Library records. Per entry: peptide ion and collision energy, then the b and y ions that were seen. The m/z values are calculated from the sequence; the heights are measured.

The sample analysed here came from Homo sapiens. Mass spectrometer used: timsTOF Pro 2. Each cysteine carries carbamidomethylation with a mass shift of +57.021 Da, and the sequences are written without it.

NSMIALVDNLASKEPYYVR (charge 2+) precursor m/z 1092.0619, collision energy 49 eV
333.12 64 b3
437.25 29 y3
446.21 25 b4
517.24 100 b5
600.31 14 y4
630.33 23 b6
697.37 27 y5
729.40 12 b7
826.41 49 y6
844.42 68 b8
958.47 13 b9
1041.54 16 y8
1071.55 11 b10
1112.57 71 y9
1142.59 64 b11
1225.66 29 y10
1339.70 22 y11
1454.73 22 y12
1486.76 37 b14
1553.80 11 y13
1666.88 12 y14

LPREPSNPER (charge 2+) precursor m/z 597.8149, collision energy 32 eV
367.25 11 b3
401.21 48 y3
496.29 44 b4
515.26 22 y4
593.34 24 b5
699.34 100 y6
794.42 45 b7
828.38 47 y7
1020.51 23 b9

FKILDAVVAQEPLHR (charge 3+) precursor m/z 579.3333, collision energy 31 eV
276.17 40 b2
312.18 30 y2
389.25 10 b3
425.26 33 y3
475.26 24 y8++
502.34 17 b4
522.31 100 y4
560.32 10 y10++
607.84 55 b11++
617.37 67 b5
651.36 38 y5
674.37 43 y12++
688.40 19 b6
779.42 45 y6
787.47 43 b7
850.45 40 y7
886.54 20 b8
949.52 43 y8
1048.59 31 y9
1234.65 23 y11

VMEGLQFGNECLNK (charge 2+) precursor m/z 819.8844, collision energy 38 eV
261.16 35 y2
360.16 71 b3
374.24 71 y3
417.18 37 b4
530.26 76 b5
534.27 100 y4
658.32 18 b6
663.31 24 y5
777.36 45 y6
805.39 36 b7
834.38 39 y7
862.41 46 b8
976.46 9 b9
981.45 37 y8
1105.50 38 b10
1109.50 60 y9
1222.59 39 y10
1279.61 39 y11
1378.61 9 b12
1408.65 45 y12
1539.69 48 y13

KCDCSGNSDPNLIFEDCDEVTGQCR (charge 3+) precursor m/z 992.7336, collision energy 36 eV
520.23 69 y4
562.73 49 y9++
618.22 37 b11++
620.24 22 y10++
621.28 53 y5
674.77 72 b12++
720.35 28 y6
731.31 25 b13++
758.30 100 y12++
804.84 38 b14++
814.84 45 y13++
849.39 23 y7
1024.35 12 b9
1124.45 23 y9
1239.47 12 y10
1348.53 76 b12
1368.52 22 y11
1401.54 28 b24++
1461.61 12 b13
1515.58 46 y12

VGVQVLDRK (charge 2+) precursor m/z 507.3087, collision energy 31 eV
303.21 44 y2
384.22 100 b4
418.24 16 y3
531.32 35 y4
630.39 50 y5
758.45 84 y6
914.54 35 y8

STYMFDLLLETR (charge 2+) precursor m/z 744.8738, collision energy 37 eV
276.17 37 y2
352.15 19 b3
405.21 20 y3
483.19 17 b4
518.29 29 y4
630.26 4 b5
631.38 48 y5
744.46 15 y6
745.29 10 b6
859.49 28 y7
1006.56 100 y8
1084.54 9 b9
1137.60 5 y9
1300.66 5 y10